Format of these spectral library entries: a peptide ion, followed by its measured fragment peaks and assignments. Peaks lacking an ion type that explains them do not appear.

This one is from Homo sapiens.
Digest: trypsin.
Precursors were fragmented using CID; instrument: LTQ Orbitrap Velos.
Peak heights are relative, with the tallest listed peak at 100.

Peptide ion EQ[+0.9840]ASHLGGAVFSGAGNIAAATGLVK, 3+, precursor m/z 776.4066
    416.287|7 y4
    517.334|10 y5
    540.761|2 b11-H2O++
    571.831|2 y13++
    584.270|2 b12-H2O++
    588.371|16 y6
    593.279|2 b12++
    612.782|3 b13-H2O++
    615.352|2 y14++
    621.792|2 b13++
    641.398|2 y7-H2O
    648.306|6 b14-H2O++
    649.299|2 b6-H2O
    657.310|6 b14++
    659.408|31 y7
    667.303|3 b6
    676.815|3 b15-H2O++
    680.372|2 y15-NH3++
    685.819|4 b15++
    688.880|5 y15++
    706.315|2 b7-H2O
    712.435|6 y8-H2O
    730.445|100 y8
    733.834|3 b16-H2O++
    734.333|5 b16-NH3++
    742.842|10 b16++
    790.378|16 b17-H2O++
    790.878|17 b17-NH3++
    799.383|40 b17++
    825.895|4 b18-H2O++
    826.392|6 b18-NH3++
    834.375|5 b9-H2O
    834.901|15 b18++
    843.529|15 y9
    852.386|6 b9
    861.420|3 b19-H2O++
    861.914|5 b19-NH3++
    870.419|11 b19++
    897.430|4 b20-NH3++
    905.939|11 b20++
    933.442|9 b10-H2O
    947.455|3 b21-H2O++
    947.954|5 b21-NH3++
    951.453|13 b10
    956.462|19 b21++
    975.972|2 b22-H2O++
    984.975|5 b22++
    997.569|5 y11-NH3
    1014.594|20 y11
    1032.511|2 b23-H2O++
    1033.007|3 b23-NH3++
    1041.516|7 b23++
    1080.503|4 b11-H2O
    1082.051|3 b24-H2O++
    1082.541|6 b24-NH3++
    1085.634|3 y12
    1091.051|21 b24++
    1098.519|7 b11
    1142.650|5 y13
    1167.548|2 b12-H2O
    1185.551|3 b12
    1229.683|3 y14
    1313.608|2 b14
Certainty: 0.90

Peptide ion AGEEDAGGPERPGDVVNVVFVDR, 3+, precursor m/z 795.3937
    387.157|3 b4
    484.166|5 b5-H2O
    502.177|5 b5
    535.233|5 b11++
    536.282|14 y4
    555.209|3 b6-H2O
    573.216|5 b6
    630.235|6 b7
    635.351|28 y5
    658.354|12 y12++
    669.254|4 b8-H2O
    669.784|4 b14++
    687.259|5 b8
    710.312|3 b15-H2O++
    710.807|3 b15-NH3++
    719.315|11 b15++
    734.418|8 y6
    736.405|14 y13++
    759.842|3 b16-H2O++
    760.348|4 b16-H2O++ isotope
    768.848|16 b16++
    816.868|2 b17-H2O++
    825.870|9 b17++
    848.462|35 y7
    849.455|54 y15++
    866.403|4 b18-H2O++
    866.895|7 b18-NH3++
    869.445|2 y16-NH3++
    875.404|21 b18++
    877.961|33 y16++
    878.464|41 y16++ isotope
    897.463|2 y17-H2O++
    897.961|3 y17-NH3++
    906.472|100 y17++
    913.347|4 b10
    915.936|2 b19-H2O++
    916.427|4 b19-NH3++
    924.939|10 b19++
    933.481|2 y18-NH3++
    933.980|3 y18-NH3++ isotope
    941.992|37 y18++
    942.493|53 y18++ isotope
    947.533|14 y8
    999.508|31 y19++
    1000.006|45 y19++ isotope
    1041.463|2 a11
    1046.594|7 y9
    1048.001|2 b21++
    1055.022|2 y20-H2O++
    1064.031|16 y20++
    1069.458|13 b11
    1128.555|2 y21++
    1315.697|9 y12
Certainty: 0.90

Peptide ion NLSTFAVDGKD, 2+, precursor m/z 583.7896
    200.139|20 a2
    228.138|17 b2
    319.166|7 y3
    398.209|8 b4-H2O
    434.187|28 y4
    517.272|8 b10++
    526.772|7 y10++
    533.250|13 y5
    563.292|6 b5
    574.785|55 parent-H2O++
    604.294|16 y6
    634.319|8 b6
    715.379|8 b7-H2O
    716.354|14 b7-NH3
    733.392|27 b7
    751.364|22 y7
    852.410|29 y8
    921.424|8 y9-H2O
    939.441|100 y9
Certainty: 0.99

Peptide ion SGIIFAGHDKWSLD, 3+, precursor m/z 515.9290
    258.144|8 b3
    343.233|2 a4
    371.229|3 b4
    450.713|1 y7++
    467.910|8 y12+++
    468.244|9 y12+++ isotope
    479.224|3 y8++
    588.277|48 y10++
    635.813|2 y11-H2O++
    644.819|100 y11++
    701.361|17 y12++
    706.866|2 b13++
    707.371|3 b13++ isotope
    729.871|6 y13++
Certainty: 0.99

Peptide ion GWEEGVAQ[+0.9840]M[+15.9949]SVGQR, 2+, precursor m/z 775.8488
    360.198|20 y3
    459.272|5 y4
    546.301|20 y5
    630.292|6 a6
    640.277|14 b6-H2O
    645.796|6 y12-NH3++
    654.303|15 y12++
    658.283|23 b6
    693.337|19 y6
    711.314|8 b7-H2O
    729.321|18 b7
    747.352|9 y13++
    766.850|67 parent-H2O++
    822.379|38 y7
    858.368|9 b8
    893.412|100 y8
    992.476|13 y9
    1049.511|29 y10
    1178.548|17 y11
    1191.504|21 b11
    1230.519|6 b12-H2O
    1376.582|18 b13
Certainty: 0.99

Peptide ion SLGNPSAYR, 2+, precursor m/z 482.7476
    173.129|29 a2
    175.119|16 y1
    201.124|16 b2
    240.135|6 b3-H2O
    258.146|7 b3
    297.156|11 y5++
    338.182|6 y2
    344.193|7 a4
    372.189|27 b4
    439.232|4 y8++
    469.237|11 b5
    474.239|50 parent-NH3++
    496.258|9 y4
    593.307|100 y5
    764.370|66 y7
Certainty: 0.99